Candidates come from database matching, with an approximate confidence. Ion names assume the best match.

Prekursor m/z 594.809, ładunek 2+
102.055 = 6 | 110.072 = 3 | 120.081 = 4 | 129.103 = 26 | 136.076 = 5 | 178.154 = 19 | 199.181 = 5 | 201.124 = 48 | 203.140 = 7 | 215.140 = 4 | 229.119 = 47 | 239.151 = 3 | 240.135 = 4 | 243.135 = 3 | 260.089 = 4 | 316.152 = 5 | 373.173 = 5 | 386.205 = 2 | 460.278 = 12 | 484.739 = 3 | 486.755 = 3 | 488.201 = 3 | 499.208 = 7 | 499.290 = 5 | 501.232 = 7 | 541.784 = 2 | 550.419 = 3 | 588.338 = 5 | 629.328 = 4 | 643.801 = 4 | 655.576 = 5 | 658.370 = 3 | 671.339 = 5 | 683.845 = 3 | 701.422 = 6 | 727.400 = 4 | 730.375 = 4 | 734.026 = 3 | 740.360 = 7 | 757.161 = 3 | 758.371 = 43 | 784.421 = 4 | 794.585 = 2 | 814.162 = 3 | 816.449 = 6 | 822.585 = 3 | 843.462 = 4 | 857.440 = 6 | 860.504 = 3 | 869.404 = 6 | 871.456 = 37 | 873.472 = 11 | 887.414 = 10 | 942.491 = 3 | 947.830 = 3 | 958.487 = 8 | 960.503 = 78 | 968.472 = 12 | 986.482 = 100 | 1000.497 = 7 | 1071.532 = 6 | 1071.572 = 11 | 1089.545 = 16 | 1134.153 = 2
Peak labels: y2 = 203.140 | y4 = 460.278 | y5 = 588.338 | y6 = 701.422 | y7 = 816.449 | y8 = 873.472 | y9 = 960.503 | y10 = 1089.545 | b2 = 229.119 | b3 = 316.152 | b4 = 373.173 | b5 = 488.201 | b8 = 857.440 | b9 = 986.482 | y9-H2O = 942.491 | y10-H2O = 1071.532 | b9-H2O = 968.472 | b9-H2O²⁺ = 484.739 | a2 = 201.124 | a9 = 958.487 | internal EI-CO = 215.140 | internal EI = 243.135 | internal SGD = 260.089 | internal QKE = 386.205 | internal LQKE = 499.290 | immonium E = 102.055
Peptide: VESGDLQKEIA [near certain]
Cleavages seen: 9 of 10 | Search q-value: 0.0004 | Source protein: Fanconi anemia group I protein (FANCI, Q9NVI1) | Taxon: Homo sapiens | Neutral mass: 1187.603 Da | Order not shown by the fragments: I10-A11

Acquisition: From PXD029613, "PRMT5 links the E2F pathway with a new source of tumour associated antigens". The analysed material came from Homo sapiens. No digest: the peptides were measured without adding a protease. Source instrument: Orbitrap Fusion Lumos.